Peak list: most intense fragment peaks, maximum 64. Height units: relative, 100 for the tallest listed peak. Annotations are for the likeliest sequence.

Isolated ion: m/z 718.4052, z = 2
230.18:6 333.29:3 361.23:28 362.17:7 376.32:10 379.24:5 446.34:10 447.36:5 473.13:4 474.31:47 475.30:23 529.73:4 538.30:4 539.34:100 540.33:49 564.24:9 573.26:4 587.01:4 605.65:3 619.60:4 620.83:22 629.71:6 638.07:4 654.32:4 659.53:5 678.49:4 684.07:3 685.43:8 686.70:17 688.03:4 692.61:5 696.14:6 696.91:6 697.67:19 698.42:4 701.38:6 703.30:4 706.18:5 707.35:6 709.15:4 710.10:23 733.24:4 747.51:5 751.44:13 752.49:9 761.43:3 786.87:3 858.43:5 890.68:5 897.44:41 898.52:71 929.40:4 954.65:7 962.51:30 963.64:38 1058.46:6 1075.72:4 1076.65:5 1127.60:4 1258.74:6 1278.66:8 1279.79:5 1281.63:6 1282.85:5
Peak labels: 376.32 -> y1 | 539.34 -> y2 | 654.32 -> y3 | 751.44 -> y4 | 962.51 -> y6 | 1075.72 -> y7 | 538.30 -> y7^2 | 361.23 -> b1 | 474.31 -> b2 | 685.43 -> b4 | 897.44 -> b6 | 333.29 -> a1 | 446.34 -> a2 | 362.17 -> b1 iso1
Candidate: [TMT6plex]-MIPNPN[Deamidated]YK[TMT6plex] (99%)
Calculated mass: 1434.7947 Da
Matched intensity: 40%
Backbone bonds with an ion: 6 of 7
Order not fixed by the main ion series: P3-N4

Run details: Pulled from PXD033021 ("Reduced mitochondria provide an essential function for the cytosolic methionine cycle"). Taxon: Paratrimastix pyriformis. The sample: material: cells; tmt channels: differential centrifugation subcellular fractions (LOPIT). Proteins were proteolysed with trypsin. Precursors were fragmented using CID; instrument: Orbitrap Fusion. Fragment m/z values are accurate only to about 0.5.